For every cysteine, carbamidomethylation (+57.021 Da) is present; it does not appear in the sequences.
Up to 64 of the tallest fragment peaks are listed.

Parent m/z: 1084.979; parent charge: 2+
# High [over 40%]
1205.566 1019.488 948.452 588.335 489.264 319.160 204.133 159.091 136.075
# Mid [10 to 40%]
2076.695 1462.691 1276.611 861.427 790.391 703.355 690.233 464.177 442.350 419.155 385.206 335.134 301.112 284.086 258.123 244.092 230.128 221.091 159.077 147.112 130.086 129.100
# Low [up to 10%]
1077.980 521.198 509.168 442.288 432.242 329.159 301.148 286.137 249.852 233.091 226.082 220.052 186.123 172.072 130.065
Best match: YGNEGDAWAWASASDVGLDGK (prob. 99%)
Elemental formula: C95H133N25O34
Theoretical neutral mass: 2167.9447 Da
Bonds covered: 18 of 20
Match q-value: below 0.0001
Measured neutral mass: 2167.943 Da
Order not shown by the fragments: Y1-G2, D6-A7
Identified fragments:
| m/z | ion |
|---|---|
| 147.112 | y1 |
| 204.133 | y2 |
| 319.160 | y3 |
| 432.242 | y4 |
| 489.264 | y5 |
| 588.335 | y6 |
| 703.355 | y7 |
| 790.391 | y8 |
| 861.427 | y9 |
| 948.452 | y10 |
| 1019.488 | y11 |
| 1205.566 | y12 |
| 1276.611 | y13 |
| 1462.691 | y14 |
| 221.091 | b2 |
| 335.134 | b3 |
| 464.177 | b4 |
| 521.198 | b5 |
| 130.086 | y1-NH3 |
| 186.123 | y2-H2O |
| 301.148 | y3-H2O |
| 690.233 | b7-NH3 |
| 159.077 | internal AS |
| 172.072 | internal GN |
| 226.082 | internal NE-H2O |
| 230.128 | internal AW-CO |
| 244.092 | internal NE |
| 258.123 | internal AW |
| 286.137 | internal GLD |
| 301.112 | internal GNE |
| 329.159 | internal AWA |
| 385.206 | internal DVGL |
| 136.075 | Y immonium |
| 159.091 | W immonium |

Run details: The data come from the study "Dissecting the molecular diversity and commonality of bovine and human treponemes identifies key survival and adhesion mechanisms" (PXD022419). Experimental condition: material: cell pellet. Proteins were cut into peptides with trypsin. MS instrument: Q Exactive.